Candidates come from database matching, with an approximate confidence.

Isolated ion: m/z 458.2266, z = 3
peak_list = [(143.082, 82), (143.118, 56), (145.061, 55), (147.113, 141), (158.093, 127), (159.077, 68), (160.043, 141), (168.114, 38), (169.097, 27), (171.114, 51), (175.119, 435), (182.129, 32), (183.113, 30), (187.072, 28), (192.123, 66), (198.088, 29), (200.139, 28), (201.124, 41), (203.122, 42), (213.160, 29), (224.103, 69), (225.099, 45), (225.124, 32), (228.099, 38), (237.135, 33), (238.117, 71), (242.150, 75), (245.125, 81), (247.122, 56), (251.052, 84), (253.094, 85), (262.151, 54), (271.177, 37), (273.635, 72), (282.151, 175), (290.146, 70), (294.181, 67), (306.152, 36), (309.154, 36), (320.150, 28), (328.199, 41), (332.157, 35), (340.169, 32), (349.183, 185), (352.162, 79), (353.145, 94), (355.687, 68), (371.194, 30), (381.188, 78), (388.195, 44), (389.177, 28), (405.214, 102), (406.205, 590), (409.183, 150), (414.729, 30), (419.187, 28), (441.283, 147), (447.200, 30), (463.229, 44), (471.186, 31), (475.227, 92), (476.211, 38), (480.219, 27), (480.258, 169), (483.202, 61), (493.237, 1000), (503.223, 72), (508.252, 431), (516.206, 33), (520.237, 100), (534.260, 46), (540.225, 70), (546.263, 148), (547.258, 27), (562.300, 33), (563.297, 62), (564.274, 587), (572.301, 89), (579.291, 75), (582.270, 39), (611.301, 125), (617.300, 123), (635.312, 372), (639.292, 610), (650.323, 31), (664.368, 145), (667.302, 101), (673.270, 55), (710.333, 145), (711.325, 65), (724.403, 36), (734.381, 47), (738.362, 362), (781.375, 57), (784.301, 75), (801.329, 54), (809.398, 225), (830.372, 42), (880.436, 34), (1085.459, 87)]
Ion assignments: {"175.119": "y1", "262.151": "y2", "349.183": "y3", "406.205": "y4", "493.237": "y5", "247.122": "y5++", "564.274": "y6", "635.312": "y7", "734.381": "y8", "409.183": "b4", "508.252": "b5", "639.292": "b6", "320.150": "b6++", "738.362": "b7", "809.398": "b8", "880.436": "b9", "158.093": "y1-NH3", "245.125": "y2-NH3", "332.157": "y3-NH3", "388.195": "y4-H2O", "389.177": "y4-NH3", "475.227": "y5-H2O", "476.211": "y5-NH3", "238.117": "y5-H2O++", "546.263": "y6-H2O", "273.635": "y6-H2O++", "617.300": "y7-H2O", "309.154": "y7-H2O++", "547.258": "b12-H2O++", "381.188": "a4", "480.258": "a5", "611.301": "a6", "143.082": "int AA", "143.118": "int VA-CO", "145.061": "int SG", "159.077": "int AS", "171.114": "int VA", "225.099": "int DH-CO", "237.135": "int HV", "242.150": "int VAA", "253.094": "int DH", "352.162": "int VDH", "483.202": "int DHVM"}
Peptide: GVDHVMVAASGSSR
Certainty: 0.99
Share of listed intensity explained: 67%; Bond coverage: 10 of 13; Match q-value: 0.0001; Order not fixed by the main ion series: G1-H4

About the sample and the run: Sample organism: Chlamydomonas reinhardtii. Digest: trypsin. Recorded on Orbitrap Exploris 480.